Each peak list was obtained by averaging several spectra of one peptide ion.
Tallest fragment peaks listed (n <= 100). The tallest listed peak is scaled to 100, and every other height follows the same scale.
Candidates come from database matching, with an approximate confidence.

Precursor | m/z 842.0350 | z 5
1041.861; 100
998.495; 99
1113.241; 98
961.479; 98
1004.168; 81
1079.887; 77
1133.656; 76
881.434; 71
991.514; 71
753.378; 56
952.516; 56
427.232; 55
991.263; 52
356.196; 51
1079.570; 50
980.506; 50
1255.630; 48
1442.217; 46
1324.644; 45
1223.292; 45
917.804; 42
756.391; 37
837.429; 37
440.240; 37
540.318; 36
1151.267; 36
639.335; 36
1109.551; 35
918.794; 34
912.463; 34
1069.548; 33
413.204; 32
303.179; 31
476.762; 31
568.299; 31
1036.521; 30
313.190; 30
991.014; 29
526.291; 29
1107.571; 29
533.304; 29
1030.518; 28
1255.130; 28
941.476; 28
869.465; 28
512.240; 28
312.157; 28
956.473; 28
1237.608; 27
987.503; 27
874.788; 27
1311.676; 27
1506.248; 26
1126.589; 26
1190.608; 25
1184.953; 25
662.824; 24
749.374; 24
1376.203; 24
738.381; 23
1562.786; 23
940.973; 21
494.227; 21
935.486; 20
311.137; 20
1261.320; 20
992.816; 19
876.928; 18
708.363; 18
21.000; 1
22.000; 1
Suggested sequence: VQQAIDTITLLQMEIEELKEKNNSLSQEVQNAQHQR
Match confidence: firm, 99%
Runners-up: none close
Modifications: none
Calculated monoisotopic mass: 4205.1386 Da
Matched intensity: 56%
Order not fixed by the main ion series: V1-Q3, D6-T7, Q12-M13, E17-L18, K19-E20, N22-L25, Q35-R36
Annotated peaks: 303.179 y_2 | 440.240 y_3 | 568.299 y_4 | 639.335 y_5 | 753.378 y_6 | 881.434 y_7 | 980.506 y_8 | 1109.551 y_9 | 1237.608 y_10 | 413.204 y_10 3+ | 1324.644 y_11 | 662.824 y_11 2+ | 876.928 y_15 2+ | 940.973 y_16 2+ | 1069.548 y_18 2+ | 1190.608 y_20 2+ | 1255.130 y_21 2+ | 1311.676 y_22 2+ | 874.788 y_22 3+ | 1376.203 y_23 2+ | 917.804 y_23 3+ | 1004.168 y_25 3+ | 1041.861 y_26 3+ | 1079.570 y_27 3+ | 1113.241 y_28 3+ | 356.196 b_3 | 427.232 b_4 | 540.318 b_5 | 756.391 b_7 | 869.465 b_8 | 738.381 b_7-H2O | 952.516 b_9-H2O | 313.190 int QAI | 941.476 y_16 2+ M+1 | 1079.887 y_27 3+ M+1 | 1255.630 y_21 2+ M+1

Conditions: The sample was obtained from Escherichia coli. How were the ions fragmented? By HCD.